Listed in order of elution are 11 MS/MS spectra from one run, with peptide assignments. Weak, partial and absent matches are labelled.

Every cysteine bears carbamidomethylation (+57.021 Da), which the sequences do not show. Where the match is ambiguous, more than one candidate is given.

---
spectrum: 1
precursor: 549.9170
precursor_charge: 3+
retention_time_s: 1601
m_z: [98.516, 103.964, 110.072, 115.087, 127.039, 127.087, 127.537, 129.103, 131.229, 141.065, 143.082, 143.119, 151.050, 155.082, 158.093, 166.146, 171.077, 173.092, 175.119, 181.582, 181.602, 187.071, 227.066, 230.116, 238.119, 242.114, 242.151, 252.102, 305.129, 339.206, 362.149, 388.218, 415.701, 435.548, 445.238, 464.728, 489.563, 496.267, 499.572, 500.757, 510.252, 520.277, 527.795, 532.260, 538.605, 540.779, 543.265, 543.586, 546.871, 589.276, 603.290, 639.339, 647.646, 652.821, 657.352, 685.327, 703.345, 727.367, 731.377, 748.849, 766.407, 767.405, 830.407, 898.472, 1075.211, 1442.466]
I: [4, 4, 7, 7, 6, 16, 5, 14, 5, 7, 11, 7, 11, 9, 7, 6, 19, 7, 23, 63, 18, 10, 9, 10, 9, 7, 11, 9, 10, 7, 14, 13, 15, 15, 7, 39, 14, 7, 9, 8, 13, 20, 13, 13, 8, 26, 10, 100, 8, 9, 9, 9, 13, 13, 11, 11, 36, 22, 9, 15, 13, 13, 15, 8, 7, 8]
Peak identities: no ion series assigned
Match: no reliable match

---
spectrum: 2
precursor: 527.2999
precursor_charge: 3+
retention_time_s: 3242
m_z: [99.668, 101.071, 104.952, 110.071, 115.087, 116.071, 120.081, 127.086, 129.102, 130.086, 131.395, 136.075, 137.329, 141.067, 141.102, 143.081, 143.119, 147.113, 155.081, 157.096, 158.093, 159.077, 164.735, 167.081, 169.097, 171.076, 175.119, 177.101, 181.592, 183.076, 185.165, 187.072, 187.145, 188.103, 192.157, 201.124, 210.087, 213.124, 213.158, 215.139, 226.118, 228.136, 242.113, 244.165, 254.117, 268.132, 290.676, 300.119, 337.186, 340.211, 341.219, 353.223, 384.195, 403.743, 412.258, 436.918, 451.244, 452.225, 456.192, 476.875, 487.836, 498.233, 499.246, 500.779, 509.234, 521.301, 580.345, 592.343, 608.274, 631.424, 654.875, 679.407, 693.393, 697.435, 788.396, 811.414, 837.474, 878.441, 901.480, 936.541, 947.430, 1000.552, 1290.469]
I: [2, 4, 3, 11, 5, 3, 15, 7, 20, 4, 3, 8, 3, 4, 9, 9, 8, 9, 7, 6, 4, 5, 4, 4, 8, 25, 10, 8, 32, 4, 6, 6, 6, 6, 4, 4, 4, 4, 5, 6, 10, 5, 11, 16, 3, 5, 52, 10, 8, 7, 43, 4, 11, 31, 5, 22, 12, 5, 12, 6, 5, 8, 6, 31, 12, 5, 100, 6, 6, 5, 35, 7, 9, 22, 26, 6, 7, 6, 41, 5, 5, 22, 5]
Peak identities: 147.113 y1 | 244.165 y2 | 341.219 y3 | 412.258 y4 | 580.345 y6 | 290.676 y6^2+ | 679.407 y7 | 340.211 y7^2+ | 788.396 b8 | 901.480 b9 | 451.244 b9^2+ | 1000.552 b10 | 500.779 b10^2+ | 129.102 y1-18 | 130.086 y1-17 | 521.301 p-18^3+ | 115.087 int. AA-28 | 141.067 int. AS-18 | 141.102 int. PA-28 | 143.081 int. AA | 159.077 int. AS | 169.097 int. PA | 185.165 int. LV-28 | 201.124 int. SL | 213.158 int. LV | 337.186 int. PAAP
Match: KPM(ox)SLASGLVPAAPPK [0.99]
Modifications: oxidation on M3
Matched intensity: 48%

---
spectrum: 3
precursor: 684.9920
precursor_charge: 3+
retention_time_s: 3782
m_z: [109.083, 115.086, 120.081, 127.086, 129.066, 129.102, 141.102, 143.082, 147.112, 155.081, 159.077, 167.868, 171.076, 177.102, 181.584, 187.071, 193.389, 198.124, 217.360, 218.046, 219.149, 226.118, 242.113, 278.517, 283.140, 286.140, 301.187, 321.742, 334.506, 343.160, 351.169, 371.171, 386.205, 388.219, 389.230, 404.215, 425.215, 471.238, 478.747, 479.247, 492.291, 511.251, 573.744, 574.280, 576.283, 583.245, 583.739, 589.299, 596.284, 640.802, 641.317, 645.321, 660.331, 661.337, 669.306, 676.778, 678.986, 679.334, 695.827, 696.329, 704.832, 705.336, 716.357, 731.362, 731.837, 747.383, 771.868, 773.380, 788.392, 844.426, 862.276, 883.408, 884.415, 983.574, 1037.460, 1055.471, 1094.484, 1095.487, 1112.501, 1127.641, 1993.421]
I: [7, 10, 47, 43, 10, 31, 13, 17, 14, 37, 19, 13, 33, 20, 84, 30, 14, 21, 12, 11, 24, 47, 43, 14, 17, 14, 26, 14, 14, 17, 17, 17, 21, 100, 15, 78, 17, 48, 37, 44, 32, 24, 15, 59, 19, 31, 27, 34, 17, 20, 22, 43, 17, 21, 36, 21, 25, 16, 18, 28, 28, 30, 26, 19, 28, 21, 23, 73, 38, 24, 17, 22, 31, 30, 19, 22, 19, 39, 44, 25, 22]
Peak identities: no ion series assigned
Match: unknown

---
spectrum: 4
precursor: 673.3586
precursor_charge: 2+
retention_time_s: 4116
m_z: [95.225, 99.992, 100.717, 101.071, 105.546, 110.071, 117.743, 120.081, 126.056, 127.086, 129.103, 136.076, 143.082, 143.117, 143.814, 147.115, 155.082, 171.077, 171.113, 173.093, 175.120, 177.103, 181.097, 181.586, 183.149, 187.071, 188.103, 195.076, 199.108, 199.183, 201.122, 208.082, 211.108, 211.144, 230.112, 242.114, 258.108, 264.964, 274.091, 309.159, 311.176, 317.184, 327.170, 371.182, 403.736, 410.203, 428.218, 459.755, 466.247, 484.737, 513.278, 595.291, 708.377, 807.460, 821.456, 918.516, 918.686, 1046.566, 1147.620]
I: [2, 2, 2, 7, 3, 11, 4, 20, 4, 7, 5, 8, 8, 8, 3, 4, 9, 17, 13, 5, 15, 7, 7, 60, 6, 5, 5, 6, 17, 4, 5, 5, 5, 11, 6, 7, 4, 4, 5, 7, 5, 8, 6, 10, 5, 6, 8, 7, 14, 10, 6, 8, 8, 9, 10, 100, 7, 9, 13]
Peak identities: 175.120 y1 | 466.247 y4 | 595.291 y5 | 708.377 y6 | 821.456 y7 | 918.516 y8 | 459.755 y8^2+ | 1046.566 y9 | 1147.620 y10 | 199.108 b2 | 428.218 b4 | 181.097 b2-18 | 410.203 b4-18 | 171.113 a2 | 183.149 int. PL-28 | 211.144 int. PL | 309.159 int. PTQ-18 | 327.170 int. PTQ | 101.071 immonium Q | 120.081 immonium F
Match: TPTQPLLESGFR [0.99]
Modifications: none
Matched intensity: 50%

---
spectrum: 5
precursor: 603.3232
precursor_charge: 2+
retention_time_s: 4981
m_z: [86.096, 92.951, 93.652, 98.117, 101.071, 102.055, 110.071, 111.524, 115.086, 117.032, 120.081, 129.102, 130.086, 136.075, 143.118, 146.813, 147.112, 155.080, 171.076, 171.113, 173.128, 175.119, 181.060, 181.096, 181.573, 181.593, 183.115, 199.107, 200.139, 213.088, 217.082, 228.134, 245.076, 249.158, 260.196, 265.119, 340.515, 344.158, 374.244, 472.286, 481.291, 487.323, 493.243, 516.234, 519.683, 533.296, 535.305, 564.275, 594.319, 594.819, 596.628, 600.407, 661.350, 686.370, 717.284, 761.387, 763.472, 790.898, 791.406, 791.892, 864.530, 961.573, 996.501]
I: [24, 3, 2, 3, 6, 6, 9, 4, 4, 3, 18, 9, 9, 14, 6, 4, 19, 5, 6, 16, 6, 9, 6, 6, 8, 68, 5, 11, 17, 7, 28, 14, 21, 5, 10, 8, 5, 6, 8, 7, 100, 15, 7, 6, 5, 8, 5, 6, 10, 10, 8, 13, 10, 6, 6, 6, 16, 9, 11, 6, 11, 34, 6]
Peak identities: 147.112 y1 | 260.196 y2 | 374.244 y3 | 487.323 y4 | 600.407 y5 | 763.472 y6 | 961.573 y8 | 481.291 y8^2+ | 245.076 b2 | 129.102 y1-18 | 130.086 y1-17 | 472.286 y8-18^2+ | 217.082 a2 | 594.319 p-18^2+ | 171.113 int. PT-28 | 181.096 int. PT-18 | 199.107 int. PT | 200.139 int. LN-28 | 228.134 int. LN | 265.119 int. TY | 86.096 immonium L/I | 102.055 immonium E | 136.075 immonium Y | 594.819 p-18^2+ isotope
Match: DEPTYILNIK [0.99]
Modifications: none
Matched intensity: 57%

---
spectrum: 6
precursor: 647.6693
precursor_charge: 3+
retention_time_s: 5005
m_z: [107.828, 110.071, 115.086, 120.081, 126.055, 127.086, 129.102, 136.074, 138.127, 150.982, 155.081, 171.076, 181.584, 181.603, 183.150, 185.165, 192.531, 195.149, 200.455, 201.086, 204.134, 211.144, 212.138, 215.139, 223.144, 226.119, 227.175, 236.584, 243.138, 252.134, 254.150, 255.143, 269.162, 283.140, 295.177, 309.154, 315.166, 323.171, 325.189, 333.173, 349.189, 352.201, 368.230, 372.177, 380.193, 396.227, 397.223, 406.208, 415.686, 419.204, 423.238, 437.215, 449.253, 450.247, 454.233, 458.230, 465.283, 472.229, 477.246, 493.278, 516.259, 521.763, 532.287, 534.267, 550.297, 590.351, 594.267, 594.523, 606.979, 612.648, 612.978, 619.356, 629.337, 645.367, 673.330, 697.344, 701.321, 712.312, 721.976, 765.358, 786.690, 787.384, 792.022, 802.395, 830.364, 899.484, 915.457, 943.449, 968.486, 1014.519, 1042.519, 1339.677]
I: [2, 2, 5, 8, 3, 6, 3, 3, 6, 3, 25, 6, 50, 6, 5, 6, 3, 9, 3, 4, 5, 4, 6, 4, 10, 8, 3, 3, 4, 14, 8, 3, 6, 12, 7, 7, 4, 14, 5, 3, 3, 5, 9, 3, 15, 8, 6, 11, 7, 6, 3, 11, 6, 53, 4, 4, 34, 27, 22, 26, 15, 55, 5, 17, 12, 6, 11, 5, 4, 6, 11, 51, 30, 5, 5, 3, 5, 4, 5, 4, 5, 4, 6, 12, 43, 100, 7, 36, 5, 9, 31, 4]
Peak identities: 204.134 y2 | 899.484 y9 | 450.247 y9^2+ | 701.321 b7 | 830.364 b8 | 415.686 b8^2+ | 943.449 b9 | 472.229 b9^2+ | 1042.519 b10 | 521.763 b10^2+ | 129.102 y1-18 | 315.166 y3-18 | 673.330 a7 | 915.457 a9 | 1014.519 a10 | 254.150 int. VPG | 325.189 int. PGVA | 372.177 int. ELE | 454.233 int. PGVAE
Match: GRDTEAAELVPGVAELEGK [0.90]
Modifications: none
Matched intensity: 38%

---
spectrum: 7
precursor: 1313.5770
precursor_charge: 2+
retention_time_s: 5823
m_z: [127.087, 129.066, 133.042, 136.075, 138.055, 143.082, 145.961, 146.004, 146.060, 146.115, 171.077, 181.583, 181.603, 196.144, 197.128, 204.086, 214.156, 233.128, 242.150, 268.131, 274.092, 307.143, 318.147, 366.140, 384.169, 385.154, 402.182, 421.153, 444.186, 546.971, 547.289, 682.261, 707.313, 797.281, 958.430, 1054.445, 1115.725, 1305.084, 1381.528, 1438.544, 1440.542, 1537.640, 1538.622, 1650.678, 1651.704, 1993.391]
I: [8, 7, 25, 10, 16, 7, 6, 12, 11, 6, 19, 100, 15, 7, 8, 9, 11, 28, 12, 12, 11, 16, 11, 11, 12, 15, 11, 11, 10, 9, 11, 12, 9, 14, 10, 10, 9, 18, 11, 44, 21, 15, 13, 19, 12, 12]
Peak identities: 307.143 y2 | 682.261 y5 | 797.281 y6 | 1381.528 y12 | 1438.544 y13 | 1537.640 y14 | 1650.678 y15 | 242.150 b2 | 402.182 b3 | 384.169 b3-18 | 385.154 b3-17 | 958.430 b9-18 | 214.156 a2 | 1305.084 p-17^2+ | 318.147 int. PYG | 421.153 int. CPY | 133.042 immonium C(cam) | 136.075 immonium Y
Match: QICPYGSGIIVGPDDSAVDMDECK [0.90]
Modifications: only the fixed ones
Matched intensity: 40%

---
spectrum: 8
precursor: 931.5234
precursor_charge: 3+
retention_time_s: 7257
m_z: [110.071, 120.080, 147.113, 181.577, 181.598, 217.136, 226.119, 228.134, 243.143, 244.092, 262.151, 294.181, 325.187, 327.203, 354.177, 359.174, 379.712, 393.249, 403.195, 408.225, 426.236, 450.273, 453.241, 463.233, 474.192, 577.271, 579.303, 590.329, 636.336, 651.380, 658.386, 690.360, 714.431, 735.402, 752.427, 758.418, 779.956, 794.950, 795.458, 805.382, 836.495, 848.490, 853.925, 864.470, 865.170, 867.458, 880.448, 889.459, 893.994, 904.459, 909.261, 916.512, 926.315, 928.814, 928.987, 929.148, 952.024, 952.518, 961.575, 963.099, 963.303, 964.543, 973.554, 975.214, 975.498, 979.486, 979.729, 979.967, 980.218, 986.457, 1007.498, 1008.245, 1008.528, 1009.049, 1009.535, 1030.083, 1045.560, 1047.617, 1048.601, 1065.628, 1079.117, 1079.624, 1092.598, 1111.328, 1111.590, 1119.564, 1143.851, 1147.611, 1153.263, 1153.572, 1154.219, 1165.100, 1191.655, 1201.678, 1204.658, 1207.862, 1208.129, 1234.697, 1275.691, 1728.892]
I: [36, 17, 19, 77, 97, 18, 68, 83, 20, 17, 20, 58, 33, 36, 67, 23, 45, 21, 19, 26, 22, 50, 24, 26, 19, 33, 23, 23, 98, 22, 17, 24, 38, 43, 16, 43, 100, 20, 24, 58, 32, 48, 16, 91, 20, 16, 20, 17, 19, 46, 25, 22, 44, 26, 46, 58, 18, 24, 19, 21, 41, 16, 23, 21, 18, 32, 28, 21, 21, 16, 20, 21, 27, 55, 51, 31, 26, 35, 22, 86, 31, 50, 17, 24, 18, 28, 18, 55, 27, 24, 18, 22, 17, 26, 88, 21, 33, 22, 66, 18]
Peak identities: 147.113 y1 | 294.181 y2 | 393.249 y3 | 450.273 y4 | 636.336 y6 | 735.402 y7 | 848.490 y8 | 961.575 y9 | 1204.658 y12 | 1275.691 y13 | 864.470 y18^2+ | 964.543 y20^2+ | 228.134 b2 | 327.203 b3 | 651.380 b6 | 752.427 b7 | 1065.628 b10 | 1047.617 b10-18 | 1048.601 b10-17 | 1201.678 b12-18 | 226.119 int. PGA | 244.092 int. GGE | 325.187 int. QVP | 354.177 int. PGAQ | 426.236 int. PQVT | 120.080 immonium F
Match: VQVPQVTLSLPGAQVAGGELLVGEGVFK [0.99]
Modifications: none
Matched intensity: 34%

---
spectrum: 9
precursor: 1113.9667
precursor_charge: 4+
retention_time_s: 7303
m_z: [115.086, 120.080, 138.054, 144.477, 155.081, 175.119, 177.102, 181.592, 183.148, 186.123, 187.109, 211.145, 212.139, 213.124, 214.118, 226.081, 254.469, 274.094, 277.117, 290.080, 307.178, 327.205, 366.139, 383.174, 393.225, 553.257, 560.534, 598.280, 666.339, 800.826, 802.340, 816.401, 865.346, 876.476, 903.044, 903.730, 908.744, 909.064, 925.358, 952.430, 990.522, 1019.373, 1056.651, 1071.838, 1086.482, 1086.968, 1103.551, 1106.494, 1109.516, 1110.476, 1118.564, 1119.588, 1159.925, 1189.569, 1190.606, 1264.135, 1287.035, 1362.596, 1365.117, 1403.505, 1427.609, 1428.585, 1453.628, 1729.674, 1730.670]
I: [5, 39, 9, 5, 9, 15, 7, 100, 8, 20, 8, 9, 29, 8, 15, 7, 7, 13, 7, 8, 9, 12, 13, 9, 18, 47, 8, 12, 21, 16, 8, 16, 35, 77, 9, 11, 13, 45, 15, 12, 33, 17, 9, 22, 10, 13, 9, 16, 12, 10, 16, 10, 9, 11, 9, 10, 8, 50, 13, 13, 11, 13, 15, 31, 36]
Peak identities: 175.119 y1 | 393.225 y3 | 553.257 y4 | 666.339 y5 | 876.476 y7 | 990.522 y8 | 1118.564 y9 | 1362.596 y23^2+ | 214.118 b2 | 327.205 b3 | 1729.674 b15 | 186.123 a2 | 383.174 int. PGPM | 120.080 immonium F | 1730.670 b15 isotope
Match: NVIGGFECTCEEGFEPGPMMTCEDINECAQNPLLCAFR [0.90]
Modifications: only the fixed ones
Matched intensity: 38%

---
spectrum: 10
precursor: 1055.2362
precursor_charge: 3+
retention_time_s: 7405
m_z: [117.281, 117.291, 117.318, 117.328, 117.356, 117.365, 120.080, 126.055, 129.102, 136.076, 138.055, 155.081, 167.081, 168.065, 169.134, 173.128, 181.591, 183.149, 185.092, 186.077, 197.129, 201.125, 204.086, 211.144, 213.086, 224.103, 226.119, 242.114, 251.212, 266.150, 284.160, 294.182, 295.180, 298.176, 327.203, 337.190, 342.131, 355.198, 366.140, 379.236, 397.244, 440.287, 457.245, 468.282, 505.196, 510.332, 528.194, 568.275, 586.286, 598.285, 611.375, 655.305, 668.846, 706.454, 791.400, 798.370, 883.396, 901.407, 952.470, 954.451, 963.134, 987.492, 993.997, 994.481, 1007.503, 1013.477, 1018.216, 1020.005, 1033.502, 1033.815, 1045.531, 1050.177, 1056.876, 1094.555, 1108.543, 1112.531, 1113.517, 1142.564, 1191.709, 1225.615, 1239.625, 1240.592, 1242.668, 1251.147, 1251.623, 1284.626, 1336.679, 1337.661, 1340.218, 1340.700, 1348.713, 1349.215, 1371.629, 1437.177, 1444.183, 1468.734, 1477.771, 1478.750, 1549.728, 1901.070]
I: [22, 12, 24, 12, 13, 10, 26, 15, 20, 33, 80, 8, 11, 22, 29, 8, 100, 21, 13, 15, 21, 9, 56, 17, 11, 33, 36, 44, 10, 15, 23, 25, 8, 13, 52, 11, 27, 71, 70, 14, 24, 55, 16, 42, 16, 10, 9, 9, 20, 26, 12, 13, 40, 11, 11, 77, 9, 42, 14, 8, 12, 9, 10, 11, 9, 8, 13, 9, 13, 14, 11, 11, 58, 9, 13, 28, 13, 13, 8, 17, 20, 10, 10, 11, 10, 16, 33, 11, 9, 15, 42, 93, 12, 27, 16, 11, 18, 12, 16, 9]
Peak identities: 294.182 y2 | 457.245 y3 | 586.286 y4 | 798.370 y6 | 1112.531 y9 | 1225.615 y10 | 791.400 y13^2+ | 1348.713 y23^2+ | 211.144 b2 | 298.176 b3 | 355.198 b4 | 468.282 b5 | 129.102 y1-18 | 568.275 y4-18 | 1336.679 y11-17 | 668.846 y11-17^2+ | 337.190 b4-18 | 183.149 a2 | 327.203 a4 | 440.287 a5 | 224.103 int. PSG-18 | 242.114 int. PSG | 266.150 int. PVS-18 | 284.160 int. PVS | 342.131 int. PDE | 397.244 int. LPVS | 505.196 int. PDEY | 510.332 int. PVSLL | 611.375 int. PVSLLT | 120.080 immonium F | 136.076 immonium Y | 1349.215 y23^2+ isotope
Match: LPSGLPVSLLTLYLDNNKISNIPDEYFK [0.90]
Modifications: none
Matched intensity: 44%

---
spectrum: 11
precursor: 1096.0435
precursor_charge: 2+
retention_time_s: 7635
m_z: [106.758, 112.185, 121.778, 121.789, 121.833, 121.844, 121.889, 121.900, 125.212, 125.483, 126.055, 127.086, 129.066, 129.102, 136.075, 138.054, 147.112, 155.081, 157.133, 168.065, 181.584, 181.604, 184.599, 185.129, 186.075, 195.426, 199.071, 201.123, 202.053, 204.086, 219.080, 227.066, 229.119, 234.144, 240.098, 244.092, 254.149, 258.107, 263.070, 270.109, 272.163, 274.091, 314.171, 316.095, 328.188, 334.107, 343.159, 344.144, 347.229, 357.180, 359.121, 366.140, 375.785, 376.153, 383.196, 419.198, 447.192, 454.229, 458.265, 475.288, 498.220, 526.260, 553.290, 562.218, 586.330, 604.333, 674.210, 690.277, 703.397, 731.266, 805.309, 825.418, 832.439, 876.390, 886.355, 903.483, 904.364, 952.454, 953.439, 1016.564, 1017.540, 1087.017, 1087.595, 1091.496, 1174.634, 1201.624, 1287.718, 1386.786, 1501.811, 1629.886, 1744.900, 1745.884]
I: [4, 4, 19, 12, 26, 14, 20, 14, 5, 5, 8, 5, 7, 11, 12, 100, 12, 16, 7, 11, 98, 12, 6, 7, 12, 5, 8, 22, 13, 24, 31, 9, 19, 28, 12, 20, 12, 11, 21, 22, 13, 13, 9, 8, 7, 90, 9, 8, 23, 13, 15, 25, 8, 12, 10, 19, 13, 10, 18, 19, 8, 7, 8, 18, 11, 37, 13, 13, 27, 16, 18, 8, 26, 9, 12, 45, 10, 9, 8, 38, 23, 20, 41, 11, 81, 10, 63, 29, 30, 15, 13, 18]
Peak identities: 147.112 y1 | 234.144 y2 | 347.229 y3 | 475.288 y4 | 604.333 y5 | 703.397 y6 | 832.439 y7 | 903.483 y8 | 1016.564 y9 | 1087.595 y10 | 1174.634 y11 | 1287.718 y12 | 1386.786 y13 | 1501.811 y14 | 1629.886 y15 | 1744.900 y16 | 219.080 b2 | 334.107 b3 | 447.192 b4 | 562.218 b5 | 690.277 b6 | 805.309 b7 | 904.364 b8 | 129.102 y1-18 | 458.265 y4-17 | 155.081 b2-64 | 270.109 b3-64 | 316.095 b3-18 | 383.196 b4-64 | 498.220 b5-64 | 886.355 b8-18 | 419.198 a4 | 157.133 int. AL-28 | 185.129 int. AL | 201.123 int. LS | 229.119 int. DL | 240.098 int. EQ-18 | 244.092 int. DQ | 254.149 int. LSA-18 | 258.107 int. EQ | 263.070 int. M(ox)D | 272.163 int. LSA | 314.171 int. LAE | 328.188 int. DVL | 343.159 int. QDV | 344.144 int. DLD | 357.180 int. LDQ | 359.121 int. DQD | 376.153 int. M(ox)DL
Match: AM(ox)DLDQDVLSALAEVEQLSK [0.99]
Modifications: oxidation on M2
Matched intensity: 61%

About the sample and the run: Organism: Homo sapiens. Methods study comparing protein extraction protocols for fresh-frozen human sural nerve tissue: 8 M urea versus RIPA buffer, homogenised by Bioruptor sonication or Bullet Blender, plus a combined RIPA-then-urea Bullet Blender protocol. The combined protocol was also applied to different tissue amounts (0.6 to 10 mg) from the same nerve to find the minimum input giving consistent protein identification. Experimental condition: material: sural nerve tissue, fresh frozen; extract: 8 M urea, Bioruptor sonication. Protease used: trypsin. Acquisition details: instrument Orbitrap Eclipse, fragmentation HCD.